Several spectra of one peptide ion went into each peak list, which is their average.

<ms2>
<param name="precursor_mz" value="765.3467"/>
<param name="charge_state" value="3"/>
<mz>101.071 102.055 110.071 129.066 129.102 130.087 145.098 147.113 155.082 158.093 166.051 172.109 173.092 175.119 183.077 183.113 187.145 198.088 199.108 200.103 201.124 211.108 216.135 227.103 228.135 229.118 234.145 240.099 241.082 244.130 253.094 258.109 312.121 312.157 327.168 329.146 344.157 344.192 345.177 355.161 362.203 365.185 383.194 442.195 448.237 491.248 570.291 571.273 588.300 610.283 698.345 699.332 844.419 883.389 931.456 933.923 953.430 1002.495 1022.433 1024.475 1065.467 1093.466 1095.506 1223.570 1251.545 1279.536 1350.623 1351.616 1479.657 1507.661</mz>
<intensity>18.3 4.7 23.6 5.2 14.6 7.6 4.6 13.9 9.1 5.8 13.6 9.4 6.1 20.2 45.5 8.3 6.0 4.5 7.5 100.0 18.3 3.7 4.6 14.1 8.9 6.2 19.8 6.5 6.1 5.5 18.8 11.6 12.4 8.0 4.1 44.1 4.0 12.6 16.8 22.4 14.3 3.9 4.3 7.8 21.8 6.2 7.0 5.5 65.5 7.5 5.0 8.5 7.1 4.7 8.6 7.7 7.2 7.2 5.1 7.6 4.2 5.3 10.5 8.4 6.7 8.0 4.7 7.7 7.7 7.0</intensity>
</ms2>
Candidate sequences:
- AQEVTADNNQQAASGAQPEQSK with a sodium ion in place of a proton (+21.982 Da); the site is not settled [confident, 99%]
From protein: Multidrug efflux pump subunit AcrA (acrA, P0AE06); Residues: 375-396
Matched peaks: 101.07 imm(Q); 102.06 imm(E); 129.07 internal GA; 129.10 y1-H2O; 130.09 y1-NH3; 147.11 y1; 172.11 a2; 173.09 y3-NH3++; 183.08 b2-NH3; 183.11 internal VT-H2O; 200.10 b2; 201.12 internal VT; 211.11 internal EV-H2O; 216.14 y2-H2O; 229.12 internal EV; 234.15 y2; 240.10 internal QE-H2O; 258.11 internal QE; 312.12 b3-NH3; 329.15 b3; 344.16 internal SGAQ; 344.19 y3-H2O; 345.18 y3-NH3; 362.20 y3; 610.28 y5; 883.39 y17++; 933.92 y18++; 953.43 y9; 1024.48 y10; 1095.51 y11; 1223.57 y12; 1351.62 y13

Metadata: This sample is of Escherichia coli origin. Fragment ions were generated by HCD.